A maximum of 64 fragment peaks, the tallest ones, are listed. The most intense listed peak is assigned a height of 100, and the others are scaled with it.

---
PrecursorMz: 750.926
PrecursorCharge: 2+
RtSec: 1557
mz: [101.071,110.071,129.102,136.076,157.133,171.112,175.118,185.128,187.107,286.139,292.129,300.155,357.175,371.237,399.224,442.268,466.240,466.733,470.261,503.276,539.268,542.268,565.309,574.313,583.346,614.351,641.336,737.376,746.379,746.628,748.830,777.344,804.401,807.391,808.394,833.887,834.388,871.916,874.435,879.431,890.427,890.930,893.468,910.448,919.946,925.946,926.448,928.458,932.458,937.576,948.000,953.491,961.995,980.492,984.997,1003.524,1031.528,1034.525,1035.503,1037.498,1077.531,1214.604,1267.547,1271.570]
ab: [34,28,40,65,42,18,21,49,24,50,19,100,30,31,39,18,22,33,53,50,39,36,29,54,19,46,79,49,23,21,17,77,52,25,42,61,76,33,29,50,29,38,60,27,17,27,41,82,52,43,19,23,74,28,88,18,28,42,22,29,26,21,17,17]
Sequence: GKTYNPLLPQIEK
Estimated confidence: 0.60
Fragment matches: y5 at 614.351 | y8 at 937.576 | y1-H2O at 129.102 | imm. Q at 101.071 | imm. Y at 136.076
Likely also present: LADVAIIGTQDDYHYAPCRK, charge 3, m/z 750.37; its peaks: b2 at 185.128 | b3 at 300.155 | b4 at 399.224 | b5 at 470.261 | y4 at 503.276 | y5 at 574.313 | b6 at 583.346 | y6 at 737.376 | y7 at 874.435 | y8 at 1037.498 | y10 at 1267.547

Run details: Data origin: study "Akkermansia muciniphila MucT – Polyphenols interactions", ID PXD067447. Sample organism: Akkermansia muciniphila ATCC BAA-835. Sample conditions: strain: MucT (ATCC BAA-835); material: cells; medium: basal medium; treatment: vehicle control; time: 21 h. Protein digestion was performed with trypsin. Instrument and fragmentation method: Orbitrap Exploris 480, HCD.